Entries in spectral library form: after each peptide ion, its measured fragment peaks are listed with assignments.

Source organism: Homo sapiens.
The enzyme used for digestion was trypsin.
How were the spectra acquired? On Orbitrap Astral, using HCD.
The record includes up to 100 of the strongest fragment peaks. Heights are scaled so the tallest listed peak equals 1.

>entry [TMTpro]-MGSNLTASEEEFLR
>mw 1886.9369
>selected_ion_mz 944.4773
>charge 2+
(112.09 0.14) <immonium R-NH3>; (120.08 0.22) <immonium F>; (136.08 0.20); (148.06 0.13); (175.12 0.54) <y(1)>; (178.17 0.11); (199.07 0.12); (223.11 0.41); (225.10 0.13); (227.10 0.17)
(232.18 0.18); (233.18 0.30); (259.10 0.26); (274.19 0.13); (279.18 0.17); (287.68 0.11); (305.22 0.50) <whole tag>; (346.13 0.16) <internal SEE>; (355.16 0.13); (370.12 0.15)
(371.18 0.12); (406.16 0.21) <internal EEF>; (418.19 0.17); (418.24 0.11) <y(3)-NH3>; (418.30 0.29); (419.16 0.17); (435.27 0.30) <y(3)>; (436.25 0.67) <b(1)>; (445.74 0.44); (451.32 0.33)
(493.27 0.21) <b(2)>; (524.29 0.15); (527.25 0.13); (531.39 0.14); (533.32 0.17); (546.22 0.26); (564.32 0.11) <y(4)>; (567.33 0.19); (605.30 0.14); (620.23 0.14)
(644.82 0.26); (694.36 0.33) <b(4)>; (696.95 0.17); (704.38 0.14); (710.27 0.14); (718.33 0.30) <y(13)-NH3++>; (719.38 0.14); (726.39 0.15); (727.86 0.15); (735.38 0.18)
(774.32 0.15); (800.94 0.25); (806.40 0.14); (807.42 0.16) <b(5)>; (808.41 0.11); (815.36 0.22); (847.52 0.17); (857.51 0.11); (883.50 0.29); (890.47 0.29) <b(6)-H2O>
(899.93 0.17); (901.92 0.23); (909.42 0.22) <y(7)>; (912.51 0.25); (913.94 0.27); (916.48 0.22); (921.41 0.20); (960.45 0.19); (976.46 0.12); (977.43 0.11)
(988.43 0.15); (1018.67 0.14); (1024.35 0.13); (1038.48 0.11); (1066.56 0.14) <b(8)>; (1081.52 0.14) <y(9)>; (1169.51 0.13); (1176.59 0.20) <y(10)-H2O>; (1188.04 0.23); (1189.03 0.33)
(1194.59 0.13) <y(10)>; (1219.55 0.21); (1308.64 0.17) <y(11)>; (1452.69 0.29) <y(13)>; (1453.60 0.14); (1539.71 0.16); (1563.65 0.11); (1565.72 0.12); (1624.82 0.12); (1625.78 0.12)
(1655.77 0.17); (1669.90 0.13); (1686.29 0.11); (1713.79 0.13); (1715.83 0.17); (1725.82 0.44); (1726.81 1.00); (1729.83 0.30); (1732.83 0.58); (1755.84 0.12)
//
Posterior probability: 99%

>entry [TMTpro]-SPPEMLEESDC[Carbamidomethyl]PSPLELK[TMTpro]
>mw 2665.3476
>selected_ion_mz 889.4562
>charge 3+
(110.07 0.13); (157.10 0.26); (171.08 0.08); (183.15 0.19); (185.09 0.10); (211.14 0.07); (229.12 0.07); (229.17 0.10); (230.17 0.11); (241.08 0.10)
(243.13 0.07); (245.13 0.15); (273.16 0.07); (293.68 0.11); (305.21 0.09) <whole tag>; (323.22 0.07); (331.13 0.07); (333.67 0.09); (340.19 0.20) <internal PLE>; (345.12 0.17) <internal C[Carbamidomethyl]PS>
(349.13 0.07); (358.20 0.14); (363.10 0.08) <internal SDC[Carbamidomethyl]>; (374.18 0.11); (374.24 0.08); (391.25 0.10); (392.25 0.69) <b(1)>; (404.28 0.16); (413.19 0.10); (423.72 0.65)
(425.13 0.14); (427.20 0.11); (427.30 0.09); (430.17 0.14); (432.26 0.07); (443.14 0.11); (451.32 0.96) <y(1)>; (452.29 0.10) <y(5)++>; (455.20 0.14) <internal PPEM>; (460.15 0.08) <internal SDC[Carbamidomethyl]P>
(471.61 0.13); (480.26 0.43); (486.81 0.07) <y(6)-H2O++>; (489.66 0.10); (496.26 0.10); (513.79 0.09); (517.37 0.14); (530.78 0.07); (540.29 0.16); (544.34 0.10) <y(7)++>
(544.79 0.08); (557.77 0.07); (558.36 0.09) <a(3)>; (564.40 0.59) <y(2)>; (568.28 0.12) <internal PPEML>; (586.82 0.08); (589.84 0.10); (598.31 0.18); (608.29 0.09); (621.84 0.10)
(624.35 0.07) <y(8)++>; (630.45 0.17); (652.91 0.10); (675.43 0.11) <y(3)-H2O>; (677.38 0.24); (682.88 0.08); (693.45 0.38) <y(3)>; (697.32 0.11) <internal PPEMLE>; (711.05 0.14); (715.39 1.00) <b(4)>
(744.49 0.24); (775.44 0.10); (776.46 0.12); (806.53 0.24) <y(4)>; (817.91 0.11); (846.44 0.32) <b(5)>; (866.12 0.08); (882.39 0.08); (885.58 0.08) <y(5)-H2O>; (903.59 0.46) <y(5)>
(931.37 0.07); (943.29 0.07); (959.53 0.49) <b(6)>; (1000.60 0.07); (1028.43 0.19); (1056.12 0.18); (1064.72 0.30); (1087.67 0.49) <y(7)>; (1088.56 0.24) <b(7)>; (1118.91 0.22)
(1143.27 0.16); (1172.68 0.07); (1189.61 0.07) <a(8)>; (1215.60 0.11); (1217.60 0.13) <b(8)>; (1247.74 0.09); (1304.60 0.09); (1363.17 0.25); (1403.55 0.08); (1631.84 0.08)
//
Posterior probability: 99%

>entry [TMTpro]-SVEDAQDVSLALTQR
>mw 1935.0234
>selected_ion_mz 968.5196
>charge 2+
(142.12 0.13); (158.09 0.12) <y(1)-NH3>; (167.08 0.14); (175.12 0.27) <y(1)>; (178.17 0.10); (180.09 0.11); (230.11 0.12); (238.09 0.12); (272.16 0.09) <internal SLA>; (292.13 0.10)
(302.14 0.09) <internal DVS>; (309.13 0.13); (324.15 0.11); (330.15 0.12); (340.16 0.12); (344.26 0.13); (362.17 0.12); (364.25 0.28) <a(1)>; (369.15 0.13); (371.15 0.13)
(392.25 0.49) <b(1)>; (399.26 0.13) <internal LALT>; (447.23 0.09); (450.20 0.09); (453.25 0.10); (463.32 0.22) <a(2)>; (467.74 0.28); (491.32 0.47) <b(2)>; (502.38 0.12); (509.16 0.10)
(510.26 0.16); (529.30 0.11); (537.27 0.10); (541.23 0.19); (553.27 0.22); (574.79 0.18); (588.35 0.16) <y(5)>; (614.32 0.13); (616.66 0.32); (620.36 0.27) <b(3)>
(631.27 0.12); (641.31 0.09); (644.50 0.10); (650.83 0.10); (650.95 0.17); (652.43 0.11); (663.40 0.10); (666.38 0.31); (678.86 0.36); (716.29 0.16)
(735.38 0.57) <b(4)>; (777.27 0.19); (778.43 0.10); (788.46 0.41) <y(7)>; (850.98 0.19); (887.53 0.70) <y(8)>; (927.44 0.10); (936.71 0.18); (941.14 0.23); (941.85 0.14)
(960.04 0.27); (961.00 0.18); (963.46 0.34); (963.74 0.52); (992.45 0.20); (1002.43 0.12); (1002.55 0.10) <y(9)>; (1034.45 0.10); (1049.51 0.53) <b(7)>; (1057.44 0.12)
(1115.96 0.22); (1124.53 0.11); (1126.52 0.11); (1130.63 0.41) <y(10)>; (1191.57 0.11); (1198.59 0.11); (1201.65 1.00) <y(11)>; (1217.60 0.10) <b(9)-H2O>; (1235.60 0.10) <b(9)>; (1316.68 0.35) <y(12)>
(1361.46 0.62); (1445.72 0.11) <y(13)>; (1489.75 0.16); (1492.64 0.18); (1535.74 0.10); (1544.79 0.15) <y(14)>; (1600.77 0.15); (1631.82 0.19); (1685.83 0.09); (1740.85 0.14)
(1760.87 0.13); (1762.89 0.16); (1773.94 0.24); (1774.88 0.38); (1775.89 0.45); (1778.92 0.31); (1779.03 0.16); (1780.93 0.80); (1781.90 0.55); (1784.64 0.11)
//
Posterior probability: 99%

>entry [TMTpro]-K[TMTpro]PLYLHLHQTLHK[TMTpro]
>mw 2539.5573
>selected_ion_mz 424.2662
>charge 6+
(110.07 0.37) <immonium H>; (119.05 0.03); (136.08 0.42) <immonium Y>; (175.12 0.04); (183.15 0.09); (194.65 0.10); (211.14 0.05); (232.18 0.03); (234.12 0.05); (249.16 0.09)
(251.15 0.11); (274.19 0.05); (294.69 0.07) <y(2)++>; (305.21 0.37) <whole tag>; (319.18 0.04); (322.24 0.20); (325.19 0.03); (329.22 0.04); (329.68 0.04); (355.26 0.18)
(356.54 0.05) <y(6)+++>; (356.70 0.05); (364.16 0.05); (368.76 0.09); (369.26 1.00) <b(1)++>; (370.20 0.03); (374.21 0.06) <internal PLY>; (385.88 0.03); (388.29 0.03); (390.08 0.10)
(394.84 0.05); (399.24 0.04); (411.22 0.03); (414.21 0.06) <internal YLH>; (420.24 0.04); (439.93 0.20) <y(8)+++>; (444.25 0.04); (451.32 0.23) <y(1)>; (458.28 0.05); (465.75 0.03)
(473.93 0.05); (474.27 0.11); (474.33 0.07) <b(3)++>; (481.28 0.05); (481.76 0.03); (488.28 0.03); (493.30 0.04); (498.15 0.04); (501.78 0.04); (503.78 0.07)
(505.49 0.05); (521.30 0.09); (529.83 0.04); (531.98 0.05) <y(10)+++>; (532.31 0.07); (534.32 0.12) <y(6)++>; (538.31 0.04); (539.34 0.03); (542.81 0.11); (545.65 0.04)
(548.34 0.06); (549.31 0.04); (556.56 0.11); (558.86 0.04); (569.71 0.09); (569.98 0.09); (570.34 0.06); (573.29 0.05); (574.31 0.03); (576.38 0.03)
(577.31 0.04); (580.83 0.03); (582.40 0.04); (588.37 0.11) <y(2)>; (589.33 0.09); (590.86 0.15) <y(7)++>; (594.84 0.03); (599.30 0.04); (600.30 0.05); (601.04 0.04)
(605.28 0.04); (634.37 0.11); (637.33 0.12); (650.88 0.03) <y(8)-NH3++>; (659.38 0.12) <y(8)++>; (679.66 0.08); (679.83 0.04); (690.44 0.03); (709.38 0.03); (715.47 0.03)
(716.43 0.05); (720.40 0.04); (759.42 0.03); (798.46 0.06); (802.51 0.06) <y(4)>; (803.44 0.03); (836.92 0.03); (913.51 0.05); (1025.61 0.03); (1073.52 0.04)
//
Posterior probability: 95%